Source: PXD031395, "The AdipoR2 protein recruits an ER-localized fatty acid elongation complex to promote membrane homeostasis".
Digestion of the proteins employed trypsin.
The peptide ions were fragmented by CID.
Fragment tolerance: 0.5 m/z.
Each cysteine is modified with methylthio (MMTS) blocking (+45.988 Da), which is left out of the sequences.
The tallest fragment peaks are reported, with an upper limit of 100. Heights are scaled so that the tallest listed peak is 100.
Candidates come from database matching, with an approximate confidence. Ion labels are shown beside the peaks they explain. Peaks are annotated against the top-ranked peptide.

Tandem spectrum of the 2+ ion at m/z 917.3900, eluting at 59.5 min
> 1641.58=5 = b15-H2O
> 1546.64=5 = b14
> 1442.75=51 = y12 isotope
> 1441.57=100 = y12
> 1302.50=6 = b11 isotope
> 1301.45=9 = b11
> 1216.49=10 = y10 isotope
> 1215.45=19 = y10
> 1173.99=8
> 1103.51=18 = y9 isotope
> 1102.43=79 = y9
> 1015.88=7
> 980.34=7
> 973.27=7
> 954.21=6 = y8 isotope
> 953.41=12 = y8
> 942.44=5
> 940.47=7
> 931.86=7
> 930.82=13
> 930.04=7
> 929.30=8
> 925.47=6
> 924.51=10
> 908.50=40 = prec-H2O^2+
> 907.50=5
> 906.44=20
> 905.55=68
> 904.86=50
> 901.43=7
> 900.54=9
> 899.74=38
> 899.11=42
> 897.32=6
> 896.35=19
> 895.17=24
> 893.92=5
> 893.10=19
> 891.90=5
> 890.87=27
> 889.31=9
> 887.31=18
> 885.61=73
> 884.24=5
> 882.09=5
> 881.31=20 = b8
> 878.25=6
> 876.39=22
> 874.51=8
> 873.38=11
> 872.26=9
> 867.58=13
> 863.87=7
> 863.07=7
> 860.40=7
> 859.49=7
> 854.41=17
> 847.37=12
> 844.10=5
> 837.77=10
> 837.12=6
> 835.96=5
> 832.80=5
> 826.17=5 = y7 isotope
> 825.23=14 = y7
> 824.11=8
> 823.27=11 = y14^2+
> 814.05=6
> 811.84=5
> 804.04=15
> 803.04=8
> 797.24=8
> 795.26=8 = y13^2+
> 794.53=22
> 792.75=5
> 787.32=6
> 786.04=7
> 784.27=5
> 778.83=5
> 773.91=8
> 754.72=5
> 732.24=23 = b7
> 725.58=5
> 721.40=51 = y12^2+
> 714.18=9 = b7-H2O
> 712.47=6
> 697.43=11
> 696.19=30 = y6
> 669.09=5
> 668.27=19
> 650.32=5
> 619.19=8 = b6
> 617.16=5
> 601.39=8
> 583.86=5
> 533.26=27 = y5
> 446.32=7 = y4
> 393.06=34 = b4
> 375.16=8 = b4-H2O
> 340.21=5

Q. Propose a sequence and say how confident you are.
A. TSGM(ox)PEICQEYSGTLR, probability 99%

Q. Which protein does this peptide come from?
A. Desmoglein-1 (DSG1, Q02413, Homo sapiens), residues 662 to 677.

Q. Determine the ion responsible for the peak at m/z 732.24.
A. Peak at m/z 732.24, assigned b7: the first 7 residues (TSGMPEI), charge 1+.

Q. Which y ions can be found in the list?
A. y4, y5, y6, y7, y8, y9, y10, y12, y13 and y14.